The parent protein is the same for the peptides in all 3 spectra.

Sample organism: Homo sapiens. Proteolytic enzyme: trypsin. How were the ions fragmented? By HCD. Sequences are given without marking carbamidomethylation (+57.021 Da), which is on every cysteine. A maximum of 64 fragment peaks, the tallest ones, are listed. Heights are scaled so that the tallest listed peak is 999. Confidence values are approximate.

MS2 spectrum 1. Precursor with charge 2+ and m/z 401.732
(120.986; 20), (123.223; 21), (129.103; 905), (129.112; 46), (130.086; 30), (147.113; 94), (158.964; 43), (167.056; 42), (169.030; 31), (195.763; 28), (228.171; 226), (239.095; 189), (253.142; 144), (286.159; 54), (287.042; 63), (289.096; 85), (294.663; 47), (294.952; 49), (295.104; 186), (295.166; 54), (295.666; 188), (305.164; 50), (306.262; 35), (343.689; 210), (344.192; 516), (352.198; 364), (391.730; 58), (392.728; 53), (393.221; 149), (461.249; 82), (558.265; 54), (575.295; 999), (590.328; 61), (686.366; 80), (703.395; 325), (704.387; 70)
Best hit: VKNWQK
How sure: strong
Assignments:
129.103 y1-18
130.086 y1-17
147.113 y1
228.171 b2
343.689 y5-17^2+
352.198 y5^2+
392.728 parent-18^2+
393.221 parent-17^2+
461.249 y3
558.265 y4-17
575.295 y4
686.366 y5-17
703.395 y5

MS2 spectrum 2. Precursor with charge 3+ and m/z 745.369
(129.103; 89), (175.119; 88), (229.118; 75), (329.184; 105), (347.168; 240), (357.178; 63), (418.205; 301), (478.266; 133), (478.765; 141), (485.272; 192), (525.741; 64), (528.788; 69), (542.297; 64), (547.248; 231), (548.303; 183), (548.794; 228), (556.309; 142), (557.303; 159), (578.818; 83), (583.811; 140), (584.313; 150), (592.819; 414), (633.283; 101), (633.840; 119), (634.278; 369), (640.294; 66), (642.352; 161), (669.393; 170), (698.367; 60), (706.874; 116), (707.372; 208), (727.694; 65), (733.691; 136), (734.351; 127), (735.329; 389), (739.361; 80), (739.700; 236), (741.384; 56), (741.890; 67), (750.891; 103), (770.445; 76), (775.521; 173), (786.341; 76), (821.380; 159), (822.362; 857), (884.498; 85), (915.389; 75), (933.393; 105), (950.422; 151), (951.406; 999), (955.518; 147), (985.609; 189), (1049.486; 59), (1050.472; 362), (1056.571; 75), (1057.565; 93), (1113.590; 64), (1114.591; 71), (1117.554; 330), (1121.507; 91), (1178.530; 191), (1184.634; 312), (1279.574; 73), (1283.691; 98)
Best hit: KAEGVALTNATGAVESTSQ(+0.98)AGDR
How sure: very strong
Assignments:
175.119 y1
229.118 internal-VE
329.184 b3
347.168 y3
357.178 internal-AEGV
418.205 y4
478.266 b10^2+
478.765 b10^2+ isotope
485.272 b5
525.741 y10^2+
528.788 b11^2+
547.248 y5
548.794 b12-17^2+
556.309 b6
557.303 b12^2+
583.811 b13-18^2+
584.313 b13-17^2+
592.819 b13^2+
633.840 b14-17^2+
634.278 y6
640.294 y13^2+
642.352 b14^2+
669.393 b7
698.367 b15-17^2+
706.874 b15^2+
735.329 y7
739.361 parent-18^3+
739.700 parent-17^3+
741.384 b16-18^2+
741.890 b16-18^2+ isotope
770.445 b8
822.362 y8
933.393 y9-18
951.406 y9
955.518 b10
1050.472 y10
1056.571 b11
1057.565 b11 isotope
1113.590 b12
1114.591 b12 isotope
1117.554 parent^2+
1121.507 y11
1178.530 y12
1184.634 b13
1279.574 y13
1283.691 b14

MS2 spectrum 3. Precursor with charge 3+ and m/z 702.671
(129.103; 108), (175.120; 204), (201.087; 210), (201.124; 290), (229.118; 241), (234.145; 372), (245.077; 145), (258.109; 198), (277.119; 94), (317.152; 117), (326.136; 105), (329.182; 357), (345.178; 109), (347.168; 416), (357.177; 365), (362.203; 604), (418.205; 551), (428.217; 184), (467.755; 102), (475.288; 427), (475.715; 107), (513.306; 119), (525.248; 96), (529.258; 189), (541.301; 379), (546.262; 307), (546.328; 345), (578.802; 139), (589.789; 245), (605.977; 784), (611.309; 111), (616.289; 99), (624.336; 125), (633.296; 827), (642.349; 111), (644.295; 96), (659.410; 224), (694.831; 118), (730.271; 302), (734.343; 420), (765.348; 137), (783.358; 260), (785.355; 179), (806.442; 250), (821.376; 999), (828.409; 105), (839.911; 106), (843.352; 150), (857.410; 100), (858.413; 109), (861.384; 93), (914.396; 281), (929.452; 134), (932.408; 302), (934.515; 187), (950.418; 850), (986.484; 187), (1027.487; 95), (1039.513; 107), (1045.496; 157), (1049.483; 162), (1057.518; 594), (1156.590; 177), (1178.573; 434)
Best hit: AEGVALTN(+0.98)ATGAVESTSQAGDR
How sure: very strong
Assignments:
175.120 y1
201.087 b2
201.124 internal-VE-28
229.118 internal-VE
258.109 b3
317.152 y6^2+
329.182 a4
347.168 y3
357.177 b4
418.205 y4
428.217 b5
475.715 y9^2+
513.306 a6
525.248 y10^2+
541.301 b6
546.262 y5
624.336 b7-18
633.296 y6
642.349 b7
734.343 y7
783.358 y16^2+
821.376 y8
828.409 b9
929.452 b10
932.408 y9-18
950.418 y9
986.484 b11
1039.513 b12-18
1049.483 y10
1057.518 b12
1156.590 b13

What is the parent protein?
Protein kinase C and casein kinase substrate in neurons protein 1 (PACSIN1, Q9BY11).

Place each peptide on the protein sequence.
VKNWQK (113-118), KAEGVALTNATGAVESTSQAGDR (322-344), AEGVALTNATGAVESTSQAGDR (323-344).

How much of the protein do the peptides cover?
The covered part amounts to 29 of 444 residues (7%).